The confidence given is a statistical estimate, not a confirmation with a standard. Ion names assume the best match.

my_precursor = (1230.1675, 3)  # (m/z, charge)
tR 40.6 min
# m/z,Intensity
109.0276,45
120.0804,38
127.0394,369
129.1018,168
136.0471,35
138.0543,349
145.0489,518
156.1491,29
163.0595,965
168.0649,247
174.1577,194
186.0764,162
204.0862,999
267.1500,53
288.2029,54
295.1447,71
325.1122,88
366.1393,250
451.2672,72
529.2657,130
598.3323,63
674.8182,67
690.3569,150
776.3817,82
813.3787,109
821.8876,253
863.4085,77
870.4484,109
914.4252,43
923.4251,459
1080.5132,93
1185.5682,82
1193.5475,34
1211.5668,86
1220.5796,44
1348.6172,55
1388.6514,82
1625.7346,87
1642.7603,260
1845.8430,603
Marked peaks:
| m/z | ion |
|---|---|
| 288.2029 | y2 |
| 451.2672 | y3 |
| 598.3323 | y4 |
| 870.4484 | y7 |
| 1185.5682 | y10 |
| 674.8182 | y11(2+) |
| 295.1447 | b2 |
| 267.1500 | a2 |
| 138.0543 | oxonium HexNAc fragment |
| 168.0649 | oxonium HexNAc-2H2O |
| 186.0764 | oxonium HexNAc-H2O |
| 204.0862 | oxonium HexNAc |
| 366.1393 | oxonium HexHexNAc |
| 821.8876 | Y0(2+) |
| 923.4251 | Y1(2+) |
| 1642.7603 | Y0 |
| 1845.8430 | Y1 |
| 120.0804 | imm(F) |
Best match: FFYSNNGSQFYIR, glycosylated (about 2044 Da of glycan, composition uncertain), taking the precursor as the M+2 isotope peak - 0.90

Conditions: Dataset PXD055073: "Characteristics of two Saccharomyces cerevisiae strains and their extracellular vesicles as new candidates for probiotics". The biological material was derived from Saccharomyces cerevisiae. The sample: material: extracellular vesicles. Proteolysis was carried out with trypsin. Which instrument? Q Exactive.